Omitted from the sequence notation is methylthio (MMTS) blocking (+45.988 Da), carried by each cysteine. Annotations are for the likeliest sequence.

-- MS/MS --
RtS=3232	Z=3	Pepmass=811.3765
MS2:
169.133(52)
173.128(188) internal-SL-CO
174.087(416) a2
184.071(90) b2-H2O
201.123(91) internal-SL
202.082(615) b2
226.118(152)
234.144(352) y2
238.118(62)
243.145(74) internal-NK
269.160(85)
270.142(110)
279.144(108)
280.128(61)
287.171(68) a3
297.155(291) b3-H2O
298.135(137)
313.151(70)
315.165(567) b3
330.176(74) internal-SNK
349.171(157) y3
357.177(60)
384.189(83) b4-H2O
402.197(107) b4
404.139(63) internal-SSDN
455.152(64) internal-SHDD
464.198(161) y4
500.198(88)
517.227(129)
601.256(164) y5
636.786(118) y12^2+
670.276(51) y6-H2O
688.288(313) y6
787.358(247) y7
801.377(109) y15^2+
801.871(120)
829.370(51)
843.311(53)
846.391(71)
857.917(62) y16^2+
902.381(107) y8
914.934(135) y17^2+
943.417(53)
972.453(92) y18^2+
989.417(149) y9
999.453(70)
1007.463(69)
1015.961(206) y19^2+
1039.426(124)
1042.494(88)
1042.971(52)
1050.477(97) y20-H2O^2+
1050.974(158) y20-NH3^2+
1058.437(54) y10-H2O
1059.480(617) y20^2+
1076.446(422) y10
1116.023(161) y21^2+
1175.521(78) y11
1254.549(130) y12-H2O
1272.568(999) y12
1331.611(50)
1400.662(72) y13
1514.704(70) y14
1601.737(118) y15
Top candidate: NSLSSDNLSNKPVSSDVSHDDSK (firm)
Modifications: none
Molecular formula: C97H158N30O43
Calculated monoisotopic mass: 2431.1099 Da
Precursor mass error: -0.9 ppm
Intensity explained: 81%
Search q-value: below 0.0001
Protein match: Arrestin-related trafficking adapter 6 (ALY1, P36117)
Position in protein: 181-203
Measured neutral mass: 2431.108 Da
Residues the ladder does not order: N1-S2, S22-K23

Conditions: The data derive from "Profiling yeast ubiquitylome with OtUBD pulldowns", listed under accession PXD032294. The sample comes from Saccharomyces cerevisiae. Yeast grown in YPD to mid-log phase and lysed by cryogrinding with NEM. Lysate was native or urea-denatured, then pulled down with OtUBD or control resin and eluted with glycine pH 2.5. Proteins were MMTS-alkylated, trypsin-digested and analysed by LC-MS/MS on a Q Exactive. Recorded for this sample: material: whole cell lysate, affinity pulldown eluate; medium: YPD; time: mid-exponential phase. Proteolysis: trypsin. The mass spectrometer used for acquisition was Q Exactive.